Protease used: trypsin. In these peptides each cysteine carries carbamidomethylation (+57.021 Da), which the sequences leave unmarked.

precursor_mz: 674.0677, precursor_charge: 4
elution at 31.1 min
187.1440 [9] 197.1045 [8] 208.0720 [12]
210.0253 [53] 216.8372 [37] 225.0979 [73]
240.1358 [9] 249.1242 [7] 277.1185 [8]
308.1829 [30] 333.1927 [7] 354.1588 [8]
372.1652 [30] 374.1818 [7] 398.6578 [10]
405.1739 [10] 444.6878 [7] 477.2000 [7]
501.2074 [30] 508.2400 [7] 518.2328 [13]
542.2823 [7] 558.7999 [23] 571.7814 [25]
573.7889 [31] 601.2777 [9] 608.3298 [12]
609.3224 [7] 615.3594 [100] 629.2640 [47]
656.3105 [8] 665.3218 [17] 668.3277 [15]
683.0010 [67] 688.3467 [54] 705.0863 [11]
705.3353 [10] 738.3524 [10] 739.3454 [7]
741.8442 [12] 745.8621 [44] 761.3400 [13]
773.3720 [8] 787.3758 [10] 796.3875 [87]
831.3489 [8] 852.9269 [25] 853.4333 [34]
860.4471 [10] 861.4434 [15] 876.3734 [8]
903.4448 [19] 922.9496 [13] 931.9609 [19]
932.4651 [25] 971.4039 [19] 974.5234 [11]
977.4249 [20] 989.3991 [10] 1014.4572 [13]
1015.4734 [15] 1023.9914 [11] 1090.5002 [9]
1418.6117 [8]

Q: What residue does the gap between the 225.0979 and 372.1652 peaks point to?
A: The residue mass of phenylalanine (F) is 147.0684, which matches the gap of 147.0673.

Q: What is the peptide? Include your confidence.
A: SHFEQW[Oxidation]GTLTDCVVMRDPNTKR
Match confidence: very likely
Other candidates: -

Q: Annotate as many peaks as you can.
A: 615.3594 is y5; 796.3875 is y13++; 225.0979 is b2; 688.3467 is y11++; 629.2640 is b5; 745.8621 is y12++; 853.4333 is y14++ iso1; 501.2074 is b4; 308.1829 is y5++; 372.1652 is b3; 852.9269 is y14++; 932.4651 is y16++ iso1; 558.7999 is y9++; 903.4448 is y15++; 931.9609 is y16++; 971.4039 is b8-H2O; 922.9496 is y16-H2O++; 608.3298 is y10++; 1023.9914 is y17-H2O++; 405.1739 is internal FEQ; 989.3991 is b8; 787.3758 is y13-H2O++; 277.1185 is internal FE; 197.1045 is a2; 354.1588 is b3-H2O; 831.3489 is b6; 249.1242 is internal FE-CO; 444.6878 is b7++

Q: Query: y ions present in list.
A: y5, y9, y10, y11, y12, y13, y14, y15 and y16.